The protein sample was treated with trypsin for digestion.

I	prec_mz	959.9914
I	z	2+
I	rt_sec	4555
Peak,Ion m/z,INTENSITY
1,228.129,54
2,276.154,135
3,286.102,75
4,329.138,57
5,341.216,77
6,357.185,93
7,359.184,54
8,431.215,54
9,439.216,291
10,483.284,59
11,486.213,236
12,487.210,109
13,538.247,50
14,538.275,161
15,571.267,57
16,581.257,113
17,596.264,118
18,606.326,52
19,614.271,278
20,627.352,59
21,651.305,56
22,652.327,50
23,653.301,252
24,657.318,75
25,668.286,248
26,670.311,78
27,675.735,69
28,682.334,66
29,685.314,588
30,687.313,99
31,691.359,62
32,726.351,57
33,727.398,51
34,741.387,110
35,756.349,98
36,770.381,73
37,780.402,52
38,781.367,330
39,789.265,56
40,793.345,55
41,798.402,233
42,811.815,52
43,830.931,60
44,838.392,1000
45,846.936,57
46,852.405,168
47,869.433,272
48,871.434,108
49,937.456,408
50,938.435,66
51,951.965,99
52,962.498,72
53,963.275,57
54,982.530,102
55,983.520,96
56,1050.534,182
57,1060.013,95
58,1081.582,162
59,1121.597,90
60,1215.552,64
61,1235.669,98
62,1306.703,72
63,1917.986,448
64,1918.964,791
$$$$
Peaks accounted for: b2 = 228.129, y2 = 276.154, internal-ALVG = 341.216, y3 = 439.216, b4 = 486.213, y4 = 538.275, b5-H2O = 596.264, b5 = 614.271, y5 = 653.301, a6 = 657.318, b6-NH3 = 668.286, b6 = 685.314, b7-H2O = 780.402, y6 = 781.367, b7 = 798.402, y7 = 838.392, b8-NH3 = 852.405, b8 = 869.433, y8 = 937.456, b9 = 982.530, y9 = 1050.534, b10 = 1081.582, y10 = 1121.597, precursor = 1918.964
Top hit: NLEEQALALVGQDVYEK [secure, 99%]
Elemental formula: C84H135N21O30; Monoisotopic mass: 1917.9684 Da; Precursor mass error: -0.1 ppm; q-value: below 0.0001; Measured neutral mass: 1917.968 Da; Stretches of unproven order: N1-L2, E16-K17